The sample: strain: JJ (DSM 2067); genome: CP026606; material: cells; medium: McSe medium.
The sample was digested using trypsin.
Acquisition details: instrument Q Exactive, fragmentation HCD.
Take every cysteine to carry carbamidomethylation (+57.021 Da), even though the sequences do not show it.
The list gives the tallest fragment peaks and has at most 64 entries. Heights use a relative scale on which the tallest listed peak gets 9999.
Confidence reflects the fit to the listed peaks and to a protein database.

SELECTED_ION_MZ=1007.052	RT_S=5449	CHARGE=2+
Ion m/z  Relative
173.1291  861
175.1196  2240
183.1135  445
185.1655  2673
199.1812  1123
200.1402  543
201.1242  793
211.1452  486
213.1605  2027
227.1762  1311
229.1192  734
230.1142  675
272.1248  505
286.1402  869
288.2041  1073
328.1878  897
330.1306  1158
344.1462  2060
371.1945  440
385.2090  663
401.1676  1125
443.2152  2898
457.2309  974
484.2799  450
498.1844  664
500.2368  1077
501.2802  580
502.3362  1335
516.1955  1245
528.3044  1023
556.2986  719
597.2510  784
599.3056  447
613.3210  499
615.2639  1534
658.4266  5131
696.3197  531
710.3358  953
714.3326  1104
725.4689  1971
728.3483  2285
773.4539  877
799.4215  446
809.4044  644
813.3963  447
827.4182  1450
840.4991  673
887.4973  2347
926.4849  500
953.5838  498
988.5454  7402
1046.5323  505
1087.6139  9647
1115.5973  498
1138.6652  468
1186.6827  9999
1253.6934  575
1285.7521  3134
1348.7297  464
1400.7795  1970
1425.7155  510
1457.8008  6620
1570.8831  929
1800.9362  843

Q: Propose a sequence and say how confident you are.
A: LVDDLGDVVVTNDGVTILR, probability 99%

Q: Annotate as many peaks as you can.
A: 1186.6827 (y11) | 1087.6139 (y10) | 988.5454 (y9) | 1457.8008 (y14) | 658.4266 (y6) | 1285.7521 (y12) | 443.2152 (b4) | 185.1655 (a2) | 887.4973 (y8) | 728.3483 (b7) | 175.1196 (y1) | 344.1462 (internal DDL) | 213.1605 (b2) | 1400.7795 (y13) | 827.4182 (b8) | 502.3362 (y4) | 227.1762 (internal IL) | 330.1306 (internal VDD) | 401.1676 (internal DDLG) | 199.1812 (internal IL-CO) | 288.2041 (y2) | 528.3044 (a5) | 710.3358 (b7-H2O) | 1570.8831 (y15) | 328.1878 (b3) | 773.4539 (y7) | 286.1402 (internal DLG) | 173.1291 (internal VT-CO) | 1800.9362 (y17) | 201.1242 (internal VT) | 229.1192 (internal DL) | 556.2986 (b5) | 385.2090 (internal LGDV) | 809.4044 (b8-H2O) | 272.1248 (internal GDV) | 926.4849 (b9) | 613.3210 (b6) | 799.4215 (a8) | 183.1135 (internal VT-H2O) | 371.1945 (internal GDVV)

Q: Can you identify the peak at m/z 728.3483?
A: m/z: 728.3483 | Ion: b7 | Description: the first 7 residues (LVDDLGD), charge 1+

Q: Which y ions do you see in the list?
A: y1, y2, y4, y6, y7, y8, y9, y10, y11, y12, y13, y14, y15 and y17.

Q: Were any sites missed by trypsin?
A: No missed cleavages.